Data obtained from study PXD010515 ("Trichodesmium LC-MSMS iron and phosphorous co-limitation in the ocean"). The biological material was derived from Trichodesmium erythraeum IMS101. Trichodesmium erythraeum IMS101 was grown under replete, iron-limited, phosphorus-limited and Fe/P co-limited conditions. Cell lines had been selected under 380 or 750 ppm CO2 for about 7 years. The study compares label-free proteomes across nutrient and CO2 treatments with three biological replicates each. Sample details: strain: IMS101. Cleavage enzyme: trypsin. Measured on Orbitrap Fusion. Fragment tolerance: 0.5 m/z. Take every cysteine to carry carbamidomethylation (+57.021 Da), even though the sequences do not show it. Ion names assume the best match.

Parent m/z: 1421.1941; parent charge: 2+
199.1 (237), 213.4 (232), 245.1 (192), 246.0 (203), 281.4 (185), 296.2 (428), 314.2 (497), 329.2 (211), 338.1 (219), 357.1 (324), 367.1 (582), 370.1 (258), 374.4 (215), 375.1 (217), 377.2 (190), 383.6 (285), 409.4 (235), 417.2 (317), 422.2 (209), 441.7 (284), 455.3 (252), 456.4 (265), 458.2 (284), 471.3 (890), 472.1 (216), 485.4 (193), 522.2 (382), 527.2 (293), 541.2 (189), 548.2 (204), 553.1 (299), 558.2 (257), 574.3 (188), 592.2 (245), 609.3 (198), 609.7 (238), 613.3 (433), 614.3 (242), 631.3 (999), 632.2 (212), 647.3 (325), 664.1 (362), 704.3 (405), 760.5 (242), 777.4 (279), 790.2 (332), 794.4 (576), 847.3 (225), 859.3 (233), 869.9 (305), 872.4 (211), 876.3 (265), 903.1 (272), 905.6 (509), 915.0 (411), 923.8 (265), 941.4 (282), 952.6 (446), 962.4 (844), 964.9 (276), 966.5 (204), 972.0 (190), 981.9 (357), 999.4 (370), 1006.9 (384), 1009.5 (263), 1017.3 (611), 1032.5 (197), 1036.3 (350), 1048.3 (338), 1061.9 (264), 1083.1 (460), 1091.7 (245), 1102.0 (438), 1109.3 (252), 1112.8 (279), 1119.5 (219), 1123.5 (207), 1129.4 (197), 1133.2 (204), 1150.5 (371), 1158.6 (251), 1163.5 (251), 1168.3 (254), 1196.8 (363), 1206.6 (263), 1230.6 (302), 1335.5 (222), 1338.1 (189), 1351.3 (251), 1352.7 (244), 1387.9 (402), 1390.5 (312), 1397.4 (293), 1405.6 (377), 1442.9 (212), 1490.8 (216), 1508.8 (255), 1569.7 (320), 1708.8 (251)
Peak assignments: 471.3: y4 | 631.3: y5 +C | 794.4: y6 +Y | 952.6: y8 +SA | 314.2: b3 +VIT | 1490.8: b14 | 613.3: y5-H2O | 847.3: y7-H2O | 296.2: b3-H2O | 632.2: y5 M+1
Rank 1: VITLCPTFGEDTGVTAQVSAYCPVQK, probability 90%
Modified residues: only the fixed ones
Formula: C124H197N31O41S2
Calculated monoisotopic mass: 2840.3725 Da
Mass error: +0.4 ppm
Share of listed intensity explained: 16%
Bonds covered: 6 of 25
From protein: OpcA protein (Tery_0685, Q118F2)
Neutral mass: 2840.374 Da
Residues whose order the peaks leave open: V1-T3, L4-V14, T15-V18, S19-A20, P23-K26